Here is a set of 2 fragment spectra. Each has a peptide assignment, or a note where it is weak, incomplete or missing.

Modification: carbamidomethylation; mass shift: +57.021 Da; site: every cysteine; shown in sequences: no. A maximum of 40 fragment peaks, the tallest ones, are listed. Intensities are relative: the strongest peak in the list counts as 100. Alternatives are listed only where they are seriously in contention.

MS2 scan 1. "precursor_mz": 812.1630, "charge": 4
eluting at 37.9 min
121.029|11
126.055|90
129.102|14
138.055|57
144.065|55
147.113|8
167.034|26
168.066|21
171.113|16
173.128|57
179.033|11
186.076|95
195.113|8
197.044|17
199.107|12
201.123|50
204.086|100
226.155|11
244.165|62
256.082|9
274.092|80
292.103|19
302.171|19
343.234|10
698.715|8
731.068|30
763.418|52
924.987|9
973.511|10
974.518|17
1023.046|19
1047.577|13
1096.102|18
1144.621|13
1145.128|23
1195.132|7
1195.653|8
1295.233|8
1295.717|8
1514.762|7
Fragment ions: none made
Match: none found

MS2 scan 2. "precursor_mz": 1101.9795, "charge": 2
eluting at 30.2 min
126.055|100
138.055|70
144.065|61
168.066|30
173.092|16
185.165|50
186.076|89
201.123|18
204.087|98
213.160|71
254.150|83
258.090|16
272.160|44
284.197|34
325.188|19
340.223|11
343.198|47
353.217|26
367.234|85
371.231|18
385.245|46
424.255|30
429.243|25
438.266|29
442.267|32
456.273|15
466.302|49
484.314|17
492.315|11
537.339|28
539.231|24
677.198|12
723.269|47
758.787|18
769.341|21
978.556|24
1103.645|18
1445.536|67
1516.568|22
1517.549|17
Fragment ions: none made
Match: not identified

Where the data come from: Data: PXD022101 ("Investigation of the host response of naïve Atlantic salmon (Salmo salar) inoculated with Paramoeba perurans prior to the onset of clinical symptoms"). Taxon: Salmo salar. Naive Atlantic salmon were challenged with the amoeba Paramoeba perurans, the cause of amoebic gill disease, and gill and serum were sampled from unchallenged controls and at 2, 3, 4, 7, 9, 11 and 14 days post-inoculation (four fish per timepoint). Label-free proteomics compared each timepoint with naive controls to characterise the early host immune response. This deposit holds serum runs only. Proteins were subjected to digestion with trypsin. Instrument used: Q Exactive. Fragmentation used: HCD.